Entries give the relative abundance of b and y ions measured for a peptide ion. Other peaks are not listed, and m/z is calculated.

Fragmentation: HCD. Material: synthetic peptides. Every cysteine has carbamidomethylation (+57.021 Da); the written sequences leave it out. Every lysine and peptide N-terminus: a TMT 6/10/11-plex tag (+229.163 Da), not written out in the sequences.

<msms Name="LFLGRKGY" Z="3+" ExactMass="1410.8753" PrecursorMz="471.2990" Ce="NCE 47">
<peakList>
<p m_z="182.081" intensity="11" annotation="y(1)"/>
<p m_z="239.103" intensity="4" annotation="y(2)"/>
<p m_z="343.254" intensity="100" annotation="b(1)"/>
<p m_z="405.245" intensity="2" annotation="y(5)^2"/>
<p m_z="408.768" intensity="3" annotation="b(5)^2"/>
<p m_z="461.787" intensity="1" annotation="y(6)^2"/>
<p m_z="490.323" intensity="80" annotation="b(2)"/>
<p m_z="535.321" intensity="4" annotation="y(7)^2"/>
<p m_z="596.361" intensity="18" annotation="y(3)"/>
<p m_z="603.407" intensity="15" annotation="b(3)"/>
<p m_z="660.428" intensity="11" annotation="b(4)"/>
<p m_z="752.462" intensity="2" annotation="y(4)"/>
<p m_z="809.483" intensity="2" annotation="y(5)"/>
<p m_z="816.529" intensity="7" annotation="b(5)"/>
<p m_z="922.567" intensity="2" annotation="y(6)"/>
<p m_z="1069.636" intensity="1" annotation="y(7)"/>
</peakList>
</msms>

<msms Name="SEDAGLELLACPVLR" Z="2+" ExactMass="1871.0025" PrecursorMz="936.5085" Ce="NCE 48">
<peakList>
<p m_z="175.119" intensity="88" annotation="y(1)"/>
<p m_z="288.203" intensity="12" annotation="y(2)"/>
<p m_z="317.202" intensity="34" annotation="b(1)"/>
<p m_z="446.245" intensity="32" annotation="b(2)"/>
<p m_z="484.324" intensity="26" annotation="y(4)"/>
<p m_z="561.272" intensity="100" annotation="b(3)"/>
<p m_z="632.309" intensity="26" annotation="b(4)"/>
<p m_z="689.330" intensity="97" annotation="b(5)"/>
<p m_z="802.414" intensity="55" annotation="b(6)"/>
<p m_z="828.476" intensity="6" annotation="y(7)"/>
<p m_z="931.457" intensity="88" annotation="b(7)"/>
<p m_z="941.560" intensity="12" annotation="y(8)"/>
<p m_z="1044.541" intensity="29" annotation="b(8)"/>
<p m_z="1311.745" intensity="13" annotation="y(12)"/>
</peakList>
</msms>

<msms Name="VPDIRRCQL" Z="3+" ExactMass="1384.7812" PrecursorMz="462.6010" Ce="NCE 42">
<peakList>
<p m_z="132.102" intensity="5" annotation="y(1)"/>
<p m_z="329.239" intensity="70" annotation="b(1)"/>
<p m_z="366.700" intensity="100" annotation="y(5)^2"/>
<p m_z="405.755" intensity="2" annotation="b(5)^2"/>
<p m_z="423.242" intensity="57" annotation="y(6)^2"/>
<p m_z="426.291" intensity="5" annotation="b(2)"/>
<p m_z="483.806" intensity="1" annotation="b(6)^2"/>
<p m_z="529.282" intensity="3" annotation="y(8)^2"/>
<p m_z="541.318" intensity="73" annotation="b(3)"/>
<p m_z="563.821" intensity="4" annotation="b(7)^2"/>
<p m_z="576.292" intensity="5" annotation="y(4)"/>
</peakList>
</msms>

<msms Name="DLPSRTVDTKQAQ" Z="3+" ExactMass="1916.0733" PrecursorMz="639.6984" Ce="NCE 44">
<peakList>
<p m_z="147.076" intensity="16" annotation="y(1)"/>
<p m_z="218.114" intensity="6" annotation="y(2)"/>
<p m_z="345.197" intensity="100" annotation="b(1)"/>
<p m_z="399.737" intensity="10" annotation="b(5)^2"/>
<p m_z="450.261" intensity="3" annotation="b(6)^2"/>
<p m_z="458.281" intensity="53" annotation="b(2)"/>
<p m_z="499.795" intensity="2" annotation="b(7)^2"/>
<p m_z="555.334" intensity="4" annotation="b(3)"/>
<p m_z="557.309" intensity="22" annotation="b(8)^2"/>
<p m_z="642.366" intensity="7" annotation="b(4)"/>
<p m_z="703.430" intensity="3" annotation="y(4)"/>
<p m_z="730.407" intensity="3" annotation="y(11)^2"/>
<p m_z="786.461" intensity="2" annotation="b(10)^2"/>
<p m_z="786.949" intensity="6" annotation="y(12)^2"/>
<p m_z="804.478" intensity="7" annotation="y(5)"/>
<p m_z="919.505" intensity="3" annotation="y(6)"/>
<p m_z="1018.573" intensity="1" annotation="y(7)"/>
<p m_z="1113.610" intensity="4" annotation="b(8)"/>
<p m_z="1119.621" intensity="1" annotation="y(8)"/>
<p m_z="1214.658" intensity="1" annotation="b(9)"/>
</peakList>
</msms>

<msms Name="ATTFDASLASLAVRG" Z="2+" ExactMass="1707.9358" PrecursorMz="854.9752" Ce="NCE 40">
<peakList>
<p m_z="232.140" intensity="12" annotation="y(2)"/>
<p m_z="301.207" intensity="67" annotation="b(1)"/>
<p m_z="331.209" intensity="8" annotation="y(3)"/>
<p m_z="402.255" intensity="43" annotation="b(2)"/>
<p m_z="503.303" intensity="28" annotation="b(3)"/>
<p m_z="515.330" intensity="9" annotation="y(5)"/>
<p m_z="602.362" intensity="11" annotation="y(6)"/>
<p m_z="650.371" intensity="13" annotation="b(4)"/>
<p m_z="673.399" intensity="12" annotation="y(7)"/>
<p m_z="765.398" intensity="59" annotation="b(5)"/>
<p m_z="786.483" intensity="11" annotation="y(8)"/>
<p m_z="836.435" intensity="27" annotation="b(6)"/>
<p m_z="873.515" intensity="12" annotation="y(9)"/>
<p m_z="923.467" intensity="43" annotation="b(7)"/>
<p m_z="944.552" intensity="100" annotation="y(10)"/>
<p m_z="1036.551" intensity="10" annotation="b(8)"/>
<p m_z="1059.579" intensity="18" annotation="y(11)"/>
<p m_z="1107.588" intensity="9" annotation="b(9)"/>
<p m_z="1194.620" intensity="6" annotation="b(10)"/>
<p m_z="1206.648" intensity="16" annotation="y(12)"/>
<p m_z="1307.704" intensity="12" annotation="b(11)"/>
<p m_z="1408.743" intensity="21" annotation="y(14)"/>
</peakList>
</msms>

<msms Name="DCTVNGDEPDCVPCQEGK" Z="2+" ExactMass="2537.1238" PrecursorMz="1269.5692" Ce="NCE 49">
<peakList>
<p m_z="345.197" intensity="100" annotation="b(1)"/>
<p m_z="376.276" intensity="15" annotation="y(1)"/>
<p m_z="433.297" intensity="33" annotation="y(2)"/>
<p m_z="505.228" intensity="67" annotation="b(2)"/>
<p m_z="562.340" intensity="9" annotation="y(3)"/>
<p m_z="606.275" intensity="59" annotation="b(3)"/>
<p m_z="661.308" intensity="4" annotation="y(9)^2"/>
<p m_z="690.398" intensity="6" annotation="y(4)"/>
<p m_z="705.344" intensity="19" annotation="b(4)"/>
<p m_z="774.355" intensity="4" annotation="y(11)^2"/>
<p m_z="819.387" intensity="16" annotation="b(5)"/>
<p m_z="850.429" intensity="7" annotation="y(5)"/>
<p m_z="876.408" intensity="6" annotation="b(6)"/>
<p m_z="947.482" intensity="13" annotation="y(6)"/>
<p m_z="991.435" intensity="29" annotation="b(7)"/>
<p m_z="1120.478" intensity="5" annotation="b(8)"/>
<p m_z="1332.557" intensity="3" annotation="b(10)"/>
</peakList>
</msms>

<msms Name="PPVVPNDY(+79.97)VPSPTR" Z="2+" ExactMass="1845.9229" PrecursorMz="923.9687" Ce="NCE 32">
<peakList>
<p m_z="175.119" intensity="15" annotation="y(1)"/>
<p m_z="327.223" intensity="6" annotation="b(1)"/>
<p m_z="373.219" intensity="25" annotation="y(3)"/>
<p m_z="460.251" intensity="2" annotation="y(4)"/>
<p m_z="523.344" intensity="52" annotation="b(3)"/>
<p m_z="557.304" intensity="20" annotation="y(5)"/>
<p m_z="622.413" intensity="100" annotation="b(4)"/>
<p m_z="656.373" intensity="5" annotation="y(6)"/>
<p m_z="833.508" intensity="4" annotation="b(6)"/>
<p m_z="899.402" intensity="28" annotation="y(7)"/>
<p m_z="948.535" intensity="23" annotation="b(7)"/>
<p m_z="1014.429" intensity="4" annotation="y(8)"/>
<p m_z="1191.565" intensity="2" annotation="b(8)"/>
<p m_z="1225.525" intensity="51" annotation="y(10)"/>
<p m_z="1290.633" intensity="9" annotation="b(9)"/>
<p m_z="1324.593" intensity="15" annotation="y(11)"/>
<p m_z="1423.662" intensity="5" annotation="y(12)"/>
<p m_z="1474.718" intensity="2" annotation="b(11)"/>
<p m_z="1520.714" intensity="13" annotation="y(13)"/>
<p m_z="1672.818" intensity="5" annotation="b(13)"/>
</peakList>
</msms>

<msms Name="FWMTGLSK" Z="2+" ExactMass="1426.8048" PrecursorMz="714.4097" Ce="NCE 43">
<peakList>
<p m_z="376.276" intensity="27" annotation="y(1)"/>
<p m_z="377.239" intensity="100" annotation="b(1)"/>
<p m_z="463.308" intensity="38" annotation="y(2)"/>
<p m_z="563.318" intensity="45" annotation="b(2)"/>
<p m_z="576.392" intensity="10" annotation="y(3)"/>
<p m_z="633.413" intensity="27" annotation="y(4)"/>
<p m_z="694.358" intensity="21" annotation="b(3)"/>
<p m_z="734.461" intensity="26" annotation="y(5)"/>
<p m_z="795.406" intensity="10" annotation="b(4)"/>
<p m_z="852.428" intensity="15" annotation="b(5)"/>
<p m_z="865.501" intensity="16" annotation="y(6)"/>
<p m_z="965.512" intensity="5" annotation="b(6)"/>
<p m_z="1051.581" intensity="9" annotation="y(7)"/>
</peakList>
</msms>